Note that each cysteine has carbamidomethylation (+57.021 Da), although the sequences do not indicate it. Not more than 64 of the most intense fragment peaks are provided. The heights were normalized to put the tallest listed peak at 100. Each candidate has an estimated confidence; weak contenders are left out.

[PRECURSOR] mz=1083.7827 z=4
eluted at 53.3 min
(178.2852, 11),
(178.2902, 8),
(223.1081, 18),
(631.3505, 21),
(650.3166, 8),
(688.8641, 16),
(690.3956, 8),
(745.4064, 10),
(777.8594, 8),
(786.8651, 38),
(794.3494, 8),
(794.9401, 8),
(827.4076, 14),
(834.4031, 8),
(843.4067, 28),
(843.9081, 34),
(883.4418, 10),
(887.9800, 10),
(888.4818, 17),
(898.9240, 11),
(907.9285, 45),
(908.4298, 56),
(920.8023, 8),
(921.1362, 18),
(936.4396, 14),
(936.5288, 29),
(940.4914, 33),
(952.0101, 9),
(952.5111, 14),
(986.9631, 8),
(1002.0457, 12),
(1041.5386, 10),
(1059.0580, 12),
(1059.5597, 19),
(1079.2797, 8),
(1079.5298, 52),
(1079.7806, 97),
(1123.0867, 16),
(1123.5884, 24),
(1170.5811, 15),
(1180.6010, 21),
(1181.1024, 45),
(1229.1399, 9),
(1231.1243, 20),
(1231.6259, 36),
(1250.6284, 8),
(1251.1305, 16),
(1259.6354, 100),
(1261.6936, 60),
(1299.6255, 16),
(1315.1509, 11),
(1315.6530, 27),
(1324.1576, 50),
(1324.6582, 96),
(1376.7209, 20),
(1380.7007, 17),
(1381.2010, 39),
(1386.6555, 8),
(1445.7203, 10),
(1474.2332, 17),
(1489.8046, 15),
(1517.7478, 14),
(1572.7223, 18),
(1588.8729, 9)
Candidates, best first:
1) SYPQHTIITEESGELEGTDQDVQWVIDPLDGTTNFIKR | 99%
Monoisotopic mass: 4331.0870 Da
Precursor mass error: +3.4 ppm
Matched intensity: 93%
Bond coverage: 20 of 37
Protein's organism: Escherichia coli
Observed mass: 4331.102 Da
Order taken from the database: S1-I7, G13-E14, D21-V22, P28-D30, G31-R38
Peaks accounted for: {"223.1081": "a2", "631.3505": "y11++", "650.3166": "b11++", "688.8641": "y12++", "690.3956": "int PQHTII", "745.4064": "y13++", "777.8594": "b14-H2O++", "786.8651": "b14++", "794.9401": "y14++", "827.4076": "b7", "834.4031": "b15-H2O++", "843.4067": "b15++", "843.9081": "b15++ isotope", "887.9800": "y15++", "888.4818": "y15++ isotope", "898.9240": "b16-H2O++", "907.9285": "b16++", "908.4298": "b16++ isotope", "920.8023": "y24+++", "921.1362": "y24+++ isotope", "936.4396": "b17++", "936.5288": "y8", "940.4914": "b8", "952.0101": "y16++", "952.5111": "y16++ isotope", "986.9631": "b18++", "1041.5386": "b9", "1059.0580": "y18++", "1059.5597": "y18++ isotope", "1079.2797": "precursor-H2O++++", "1079.5298": "precursor-NH3++++", "1079.7806": "precursor-NH3++++ isotope", "1123.0867": "y19++", "1123.5884": "y19++ isotope", "1170.5811": "b10", "1180.6010": "y20++", "1181.1024": "y20++ isotope", "1231.1243": "y21++", "1231.6259": "y21++ isotope", "1250.6284": "y22-H2O++", "1251.1305": "y22-NH3++", "1259.6354": "y22++", "1261.6936": "y11", "1299.6255": "b11", "1315.1509": "y23-H2O++", "1315.6530": "y23-NH3++", "1324.1576": "y23++", "1324.6582": "y23++ isotope", "1376.7209": "y12", "1380.7007": "y24++", "1381.2010": "y24++ isotope", "1386.6555": "b12", "1489.8046": "y13", "1572.7223": "b14", "1588.8729": "y14"}

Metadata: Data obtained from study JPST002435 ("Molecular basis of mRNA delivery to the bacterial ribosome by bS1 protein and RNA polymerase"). In terms of species, the sample is from Escherichia coli. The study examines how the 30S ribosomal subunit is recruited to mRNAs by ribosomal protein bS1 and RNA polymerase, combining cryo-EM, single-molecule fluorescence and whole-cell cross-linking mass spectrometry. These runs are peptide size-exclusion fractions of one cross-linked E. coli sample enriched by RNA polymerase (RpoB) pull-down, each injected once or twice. Experimental condition: fraction: peptide SEC fraction 6. Proteins were proteolysed with trypsin. MS/MS on Orbitrap Fusion Lumos, fragmentation by HCD.